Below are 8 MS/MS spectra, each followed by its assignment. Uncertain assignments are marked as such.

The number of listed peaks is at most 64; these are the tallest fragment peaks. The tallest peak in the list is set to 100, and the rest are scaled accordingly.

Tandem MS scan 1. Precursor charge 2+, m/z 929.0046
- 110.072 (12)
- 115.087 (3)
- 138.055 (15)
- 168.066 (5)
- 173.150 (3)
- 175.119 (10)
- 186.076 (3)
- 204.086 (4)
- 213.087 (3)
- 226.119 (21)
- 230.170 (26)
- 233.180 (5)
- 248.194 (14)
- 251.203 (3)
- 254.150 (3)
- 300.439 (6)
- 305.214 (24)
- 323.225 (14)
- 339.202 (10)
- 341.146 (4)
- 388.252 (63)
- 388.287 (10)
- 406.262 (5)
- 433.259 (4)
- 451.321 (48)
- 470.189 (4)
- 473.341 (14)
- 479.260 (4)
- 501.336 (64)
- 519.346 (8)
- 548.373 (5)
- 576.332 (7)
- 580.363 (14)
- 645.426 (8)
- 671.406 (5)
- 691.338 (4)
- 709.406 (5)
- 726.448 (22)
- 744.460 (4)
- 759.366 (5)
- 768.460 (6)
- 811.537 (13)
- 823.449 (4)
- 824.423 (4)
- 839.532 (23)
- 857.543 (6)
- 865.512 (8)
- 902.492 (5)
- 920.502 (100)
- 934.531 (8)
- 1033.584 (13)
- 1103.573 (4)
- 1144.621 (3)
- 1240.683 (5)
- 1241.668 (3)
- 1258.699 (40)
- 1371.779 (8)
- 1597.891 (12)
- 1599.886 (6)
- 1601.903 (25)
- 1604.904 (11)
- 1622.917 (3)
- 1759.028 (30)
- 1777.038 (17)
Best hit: [+304.2071]-T[+79.9663]LPQLPNEEK[+304.2071] - confident
Theoretical neutral mass: 1855.9942 Da
Protein: Centrosomal protein of 170 kDa (CEP170, Q5SW79)
Species: Homo sapiens
Peaks accounted for:
- internal PQ, 226.119
- cleaved tag, 305.214
- internal LPQ, 339.202
- internal PNE, 341.146
- y1, 451.321
- internal PNEE, 470.189
- b2-H3PO4, 501.336
- y2, 580.363
- y3, 709.406
- b4-H3PO4, 726.448
- y4, 823.449
- b4, 824.423
- b5-H3PO4, 839.532
- y5-H2O, 902.492
- y5, 920.502
- y6, 1033.584
- y7-NH3, 1144.621
- y8-H2O, 1240.683
- y8-NH3, 1241.668
- y8, 1258.699
- y9, 1371.779

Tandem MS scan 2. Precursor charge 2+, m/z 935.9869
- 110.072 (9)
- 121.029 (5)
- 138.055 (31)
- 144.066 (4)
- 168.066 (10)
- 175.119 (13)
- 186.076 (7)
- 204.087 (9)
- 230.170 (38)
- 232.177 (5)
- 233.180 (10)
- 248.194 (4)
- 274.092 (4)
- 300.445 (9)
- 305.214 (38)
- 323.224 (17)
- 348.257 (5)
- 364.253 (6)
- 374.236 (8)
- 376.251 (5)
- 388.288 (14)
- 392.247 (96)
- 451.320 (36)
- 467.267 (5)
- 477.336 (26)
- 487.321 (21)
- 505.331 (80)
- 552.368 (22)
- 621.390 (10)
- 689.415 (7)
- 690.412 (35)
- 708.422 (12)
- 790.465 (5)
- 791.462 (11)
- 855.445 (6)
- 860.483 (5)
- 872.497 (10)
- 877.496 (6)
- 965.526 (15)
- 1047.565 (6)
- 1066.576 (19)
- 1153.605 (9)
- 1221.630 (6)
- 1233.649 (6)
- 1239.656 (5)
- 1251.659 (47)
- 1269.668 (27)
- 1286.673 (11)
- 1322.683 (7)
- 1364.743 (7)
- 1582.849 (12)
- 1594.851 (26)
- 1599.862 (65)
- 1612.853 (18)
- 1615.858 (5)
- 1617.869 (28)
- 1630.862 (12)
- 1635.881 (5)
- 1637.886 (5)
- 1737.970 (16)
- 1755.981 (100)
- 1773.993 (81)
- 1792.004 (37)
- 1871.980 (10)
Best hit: [+304.2071]-SLPSTSSTSS[+79.9663]TK[+304.2071] - leaning; [+304.2071]-SLPSTSSTS[+79.9663]STK[+304.2071] - doubtful; [+304.2071]-SLPSTSS[+79.9663]TSSTK[+304.2071] - doubtful
Protein: Nuclear factor 1 A-type (NFIA, Q12857)
Species: Homo sapiens
Peaks accounted for, taking the likeliest candidate:
- cleaved tag, 305.214
- a1, 364.253
- b1, 392.247
- y1, 451.320
- a2, 477.336
- b2-H2O, 487.321
- b2, 505.331
- y2, 552.368
- y3-H3PO4, 621.390
- b4, 689.415
- y4-H3PO4, 708.422
- b5, 790.465
- b6, 877.496
- b8-H2O, 1047.565
- b10-H3PO4, 1221.630
- b11-H3PO4, 1322.683

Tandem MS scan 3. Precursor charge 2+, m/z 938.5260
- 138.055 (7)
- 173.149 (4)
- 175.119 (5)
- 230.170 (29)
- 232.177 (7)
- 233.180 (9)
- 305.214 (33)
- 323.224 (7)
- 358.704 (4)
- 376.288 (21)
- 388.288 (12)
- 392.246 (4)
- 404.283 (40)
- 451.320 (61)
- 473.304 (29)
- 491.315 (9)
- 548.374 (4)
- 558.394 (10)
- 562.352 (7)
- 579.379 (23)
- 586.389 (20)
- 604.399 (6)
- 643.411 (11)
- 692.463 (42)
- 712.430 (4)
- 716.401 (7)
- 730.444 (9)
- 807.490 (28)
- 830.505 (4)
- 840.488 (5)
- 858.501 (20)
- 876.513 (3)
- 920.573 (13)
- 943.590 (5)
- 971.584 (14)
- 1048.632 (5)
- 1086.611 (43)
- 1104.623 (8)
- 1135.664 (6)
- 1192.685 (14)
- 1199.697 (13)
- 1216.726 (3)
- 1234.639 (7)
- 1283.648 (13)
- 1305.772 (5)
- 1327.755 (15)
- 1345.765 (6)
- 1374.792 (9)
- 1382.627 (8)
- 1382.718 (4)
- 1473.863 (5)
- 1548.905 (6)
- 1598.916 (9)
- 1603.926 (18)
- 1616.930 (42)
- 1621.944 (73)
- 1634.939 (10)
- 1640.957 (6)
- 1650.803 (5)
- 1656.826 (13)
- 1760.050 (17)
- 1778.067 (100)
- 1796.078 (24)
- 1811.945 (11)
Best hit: [+304.2071]-VS[+79.9663]LGSQIDLQK[+304.2071] - confident
Theoretical neutral mass: 1875.0364 Da
Protein: Protein cordon-bleu (COBL, O75128)
Species: Homo sapiens
Peaks accounted for:
- cleaved tag, 305.214
- a1, 376.288
- b1, 404.283
- y1, 451.320
- b2-H3PO4, 473.304
- y2-NH3, 562.352
- y2, 579.379
- b3-H3PO4, 586.389
- b4-H3PO4, 643.411
- y3, 692.463
- b5-H3PO4, 730.444
- y4, 807.490
- b6-H3PO4, 858.501
- y5, 920.573
- b7-H3PO4, 971.584
- y6, 1048.632
- b8-H3PO4, 1086.611
- y7, 1135.664
- y8, 1192.685
- b9-H3PO4, 1199.697
- y9, 1305.772
- b10-H3PO4, 1327.755
- y10-H3PO4, 1374.792

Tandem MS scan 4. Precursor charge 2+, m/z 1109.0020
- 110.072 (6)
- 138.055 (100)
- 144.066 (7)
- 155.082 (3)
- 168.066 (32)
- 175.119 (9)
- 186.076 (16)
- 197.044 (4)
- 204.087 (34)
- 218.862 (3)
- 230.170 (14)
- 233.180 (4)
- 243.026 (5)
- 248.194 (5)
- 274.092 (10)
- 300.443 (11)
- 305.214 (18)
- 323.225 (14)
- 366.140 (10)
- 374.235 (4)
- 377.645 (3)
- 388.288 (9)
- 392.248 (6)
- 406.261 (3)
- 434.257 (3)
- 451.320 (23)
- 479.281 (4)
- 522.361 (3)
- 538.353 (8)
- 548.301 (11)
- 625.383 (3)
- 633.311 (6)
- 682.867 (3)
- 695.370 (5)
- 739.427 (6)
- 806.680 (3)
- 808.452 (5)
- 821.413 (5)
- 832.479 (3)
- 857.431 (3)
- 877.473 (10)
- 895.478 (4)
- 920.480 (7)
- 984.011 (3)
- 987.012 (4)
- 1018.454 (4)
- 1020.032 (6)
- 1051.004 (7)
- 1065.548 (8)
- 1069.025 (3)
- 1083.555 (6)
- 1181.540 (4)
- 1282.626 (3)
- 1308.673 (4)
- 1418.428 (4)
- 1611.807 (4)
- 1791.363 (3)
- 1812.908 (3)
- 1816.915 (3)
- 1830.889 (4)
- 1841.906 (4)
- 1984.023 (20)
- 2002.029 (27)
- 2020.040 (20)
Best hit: [+304.2071]-SSS[+79.9663]FGSVSTSS[+79.9663]NSSK[+304.2071] - leaning; [+304.2071]-SSS[+79.9663]FGSVSTS[+79.9663]SNSSK[+304.2071] - doubtful
Peaks accounted for, taking the likeliest candidate:
- cleaved tag, 305.214
- b1, 392.248
- y1, 451.320
- b2, 479.281
- y2, 538.353
- b3-H3PO4, 548.301
- y3, 625.383
- b4-H3PO4, 695.370
- y4, 739.427
- y5-H3PO4, 808.452
- y6-H3PO4, 895.478
- b7-H2O, 1018.454
- y8-H3PO4, 1083.555
- y8, 1181.540

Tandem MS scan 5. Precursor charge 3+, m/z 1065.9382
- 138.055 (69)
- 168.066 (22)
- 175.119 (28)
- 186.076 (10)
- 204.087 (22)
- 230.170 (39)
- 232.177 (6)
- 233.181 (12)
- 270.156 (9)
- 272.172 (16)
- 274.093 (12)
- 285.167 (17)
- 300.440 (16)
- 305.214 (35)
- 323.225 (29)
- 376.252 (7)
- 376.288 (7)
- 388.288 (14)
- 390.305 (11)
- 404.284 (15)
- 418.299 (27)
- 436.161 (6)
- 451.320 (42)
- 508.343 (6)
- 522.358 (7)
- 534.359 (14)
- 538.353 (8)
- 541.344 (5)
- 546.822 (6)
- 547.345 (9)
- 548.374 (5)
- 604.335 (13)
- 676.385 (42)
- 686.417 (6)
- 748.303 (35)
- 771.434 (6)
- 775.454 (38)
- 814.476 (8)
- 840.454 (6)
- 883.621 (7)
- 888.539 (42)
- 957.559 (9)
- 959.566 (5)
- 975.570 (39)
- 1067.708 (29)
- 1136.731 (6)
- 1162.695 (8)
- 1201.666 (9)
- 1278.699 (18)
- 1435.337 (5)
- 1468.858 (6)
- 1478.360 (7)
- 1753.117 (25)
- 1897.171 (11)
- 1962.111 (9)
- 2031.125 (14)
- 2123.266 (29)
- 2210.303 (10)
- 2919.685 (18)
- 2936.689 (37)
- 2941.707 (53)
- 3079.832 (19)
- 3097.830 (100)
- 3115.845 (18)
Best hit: [+304.2071]-IEEVLSPEGSPSK[+304.2071]S[+79.9663]PSK[+304.2071]K[+304.2071] - fairly confident
Theoretical neutral mass: 3194.7946 Da
Protein: Gamma-adducin (ADD3, Q9UEY8)
Species: Homo sapiens
Peaks accounted for:
- cleaved tag, 305.214
- a1, 390.305
- b1, 418.299
- y1, 451.320
- y4^2, 534.359
- b2, 547.345
- b3, 676.385
- b4, 775.454
- y2, 883.621
- b5, 888.539
- b6-H2O, 957.559
- b6, 975.570
- y4, 1067.708
- y5-H3PO4, 1136.731
- b8, 1201.666
- y8-H3PO4, 1753.117
- y10-H3PO4, 1897.171
- b13, 1962.111
- b14-H3PO4, 2031.125
- y12-H3PO4, 2123.266
- y13-H3PO4, 2210.303

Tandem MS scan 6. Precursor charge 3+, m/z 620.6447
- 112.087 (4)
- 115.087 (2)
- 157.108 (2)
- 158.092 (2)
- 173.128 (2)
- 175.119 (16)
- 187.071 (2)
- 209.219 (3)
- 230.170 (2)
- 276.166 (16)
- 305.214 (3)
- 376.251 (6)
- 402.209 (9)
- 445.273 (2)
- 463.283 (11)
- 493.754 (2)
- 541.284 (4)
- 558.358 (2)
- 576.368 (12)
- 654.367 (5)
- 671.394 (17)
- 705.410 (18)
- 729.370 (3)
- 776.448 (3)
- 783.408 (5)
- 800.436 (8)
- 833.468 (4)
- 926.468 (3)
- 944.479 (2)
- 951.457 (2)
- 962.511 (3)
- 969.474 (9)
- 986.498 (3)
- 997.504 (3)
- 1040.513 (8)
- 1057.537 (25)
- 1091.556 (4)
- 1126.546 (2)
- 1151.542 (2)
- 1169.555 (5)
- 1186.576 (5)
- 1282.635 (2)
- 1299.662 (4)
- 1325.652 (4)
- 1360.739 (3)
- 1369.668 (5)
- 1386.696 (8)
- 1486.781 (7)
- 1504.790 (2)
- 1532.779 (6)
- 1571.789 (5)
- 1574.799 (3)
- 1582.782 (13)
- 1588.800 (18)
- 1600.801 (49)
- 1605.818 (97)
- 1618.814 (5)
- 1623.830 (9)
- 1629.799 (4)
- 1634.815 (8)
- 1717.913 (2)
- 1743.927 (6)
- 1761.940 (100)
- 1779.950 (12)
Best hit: [+304.2071]-ASLEAGEELRGS[+79.9663]TR - fairly confident; [+304.2071]-ASLEAGEELRGST[+79.9663]R - doubtful
Theoretical neutral mass: 1858.9111 Da
Protein: Adhesion G protein-coupled receptor A2 (ADGRA2, Q96PE1)
Species: Homo sapiens
Peaks accounted for, taking the likeliest candidate:
- imm. R-NH3, 112.087
- y1-H2O, 157.108
- y1-NH3, 158.092
- y1, 175.119
- y2, 276.166
- cleaved tag, 305.214
- b1, 376.251
- y4-H3PO4, 402.209
- b2-H2O, 445.273
- b2, 463.283
- y9-H3PO4^2, 493.754
- b3-H2O, 558.358
- b3, 576.368
- y6-H3PO4, 671.394
- b4, 705.410
- b5, 776.448
- y7-H3PO4, 800.436
- b6, 833.468
- b7, 962.511
- y9-H3PO4, 986.498
- y10-H3PO4, 1057.537
- b8, 1091.556
- y11-H3PO4, 1186.576
- y12-H3PO4, 1299.662
- b10, 1360.739
- y13-H3PO4, 1386.696
- b12-H3PO4, 1486.781

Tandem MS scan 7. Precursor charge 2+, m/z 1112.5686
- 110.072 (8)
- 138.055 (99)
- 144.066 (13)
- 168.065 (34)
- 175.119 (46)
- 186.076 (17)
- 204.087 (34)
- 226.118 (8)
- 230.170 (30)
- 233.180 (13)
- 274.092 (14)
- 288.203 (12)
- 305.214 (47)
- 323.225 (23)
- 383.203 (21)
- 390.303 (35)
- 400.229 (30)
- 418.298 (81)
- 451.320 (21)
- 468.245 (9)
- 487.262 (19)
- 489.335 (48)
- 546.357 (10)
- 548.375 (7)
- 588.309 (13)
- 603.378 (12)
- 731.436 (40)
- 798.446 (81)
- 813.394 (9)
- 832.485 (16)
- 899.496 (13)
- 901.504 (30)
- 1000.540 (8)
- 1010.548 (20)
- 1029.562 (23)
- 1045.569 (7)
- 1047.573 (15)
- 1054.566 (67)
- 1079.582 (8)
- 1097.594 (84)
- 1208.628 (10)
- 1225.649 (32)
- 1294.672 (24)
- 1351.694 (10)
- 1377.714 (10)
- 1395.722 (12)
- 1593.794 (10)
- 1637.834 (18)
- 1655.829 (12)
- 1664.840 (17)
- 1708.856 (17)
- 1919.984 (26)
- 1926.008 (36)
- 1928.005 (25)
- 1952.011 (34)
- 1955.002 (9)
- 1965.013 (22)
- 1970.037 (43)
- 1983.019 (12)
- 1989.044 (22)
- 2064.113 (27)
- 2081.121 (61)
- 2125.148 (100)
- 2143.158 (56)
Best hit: [+304.2071]-LAGGQTS[+79.9663]QPTTPLTSPQR - confident
Theoretical neutral mass: 2223.1221 Da
Protein: Ubiquitin conjugation factor E4 B (UBE4B, O95155)
Species: Homo sapiens
Peaks accounted for:
- y1, 175.119
- internal QP, 226.118
- cleaved tag, 305.214
- y3-NH3, 383.203
- a1, 390.303
- y3, 400.229
- b1, 418.298
- y4, 487.262
- b2, 489.335
- b3, 546.357
- y5, 588.309
- b4, 603.378
- b5, 731.436
- y7, 798.446
- b6, 832.485
- y8, 899.496
- b7-H3PO4, 901.504
- y9, 1000.540
- b8-H3PO4, 1029.562
- y10-H2O, 1079.582
- y10, 1097.594
- y11-NH3, 1208.628
- y11, 1225.649
- y12-H3PO4, 1294.672
- y13-H3PO4, 1395.722
- y16-H3PO4, 1637.834
- y17-H3PO4, 1708.856

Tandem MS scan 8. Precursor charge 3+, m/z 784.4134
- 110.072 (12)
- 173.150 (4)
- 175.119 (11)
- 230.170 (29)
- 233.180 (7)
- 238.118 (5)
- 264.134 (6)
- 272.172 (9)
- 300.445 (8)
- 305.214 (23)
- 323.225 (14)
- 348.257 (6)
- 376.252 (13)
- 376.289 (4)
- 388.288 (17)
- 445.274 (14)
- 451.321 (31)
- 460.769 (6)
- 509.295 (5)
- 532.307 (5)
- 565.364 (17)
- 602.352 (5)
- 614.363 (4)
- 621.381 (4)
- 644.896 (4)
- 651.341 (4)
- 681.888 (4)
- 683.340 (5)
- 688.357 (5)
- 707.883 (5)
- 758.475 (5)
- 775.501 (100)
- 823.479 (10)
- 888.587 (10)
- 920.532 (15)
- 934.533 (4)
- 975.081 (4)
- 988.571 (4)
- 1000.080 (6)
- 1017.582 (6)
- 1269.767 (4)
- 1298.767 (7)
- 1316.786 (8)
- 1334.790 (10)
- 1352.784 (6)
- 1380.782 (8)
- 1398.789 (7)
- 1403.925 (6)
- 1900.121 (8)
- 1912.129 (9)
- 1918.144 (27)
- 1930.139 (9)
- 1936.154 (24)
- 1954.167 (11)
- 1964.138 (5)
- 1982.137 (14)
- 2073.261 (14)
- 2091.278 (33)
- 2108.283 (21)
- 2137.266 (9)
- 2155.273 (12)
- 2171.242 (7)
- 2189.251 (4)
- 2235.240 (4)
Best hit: [+304.2071]-AS[+79.9663]SSS[+79.9663]M[+15.9949]K[+304.2071]IPLNK[+304.2071] - doubtful; [+304.2071]-AS[+79.9663]SS[+79.9663]SM[+15.9949]K[+304.2071]IPLNK[+304.2071] - doubtful; [+304.2071]-ASS[+79.9663]S[+79.9663]SM[+15.9949]K[+304.2071]IPLNK[+304.2071] - doubtful; [+304.2071]-ASS[+79.9663]SS[+79.9663]M[+15.9949]K[+304.2071]IPLNK[+304.2071] - doubtful
Protein: Sorting nexin-9 (SNX9, Q9Y5X1)
Species: Homo sapiens
Peaks accounted for, taking the likeliest candidate:
- cleaved tag, 305.214
- a1, 348.257
- b1, 376.252
- b2-H3PO4, 445.274
- y1, 451.321
- b3-H3PO4, 532.307
- y2, 565.364
- b7-H3PO4^2, 683.340
- y4-NH3, 758.475
- y4, 775.501
- y5, 888.587
- y7-CH4SO, 1403.925

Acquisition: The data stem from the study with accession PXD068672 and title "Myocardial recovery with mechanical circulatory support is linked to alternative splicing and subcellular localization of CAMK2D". The sample was taken from Homo sapiens. The sample was digested using trypsin. The measurements were made on Q Exactive HF-X. Where isotope peaks gave a fragment's charge, it was converted to its singly charged m/z.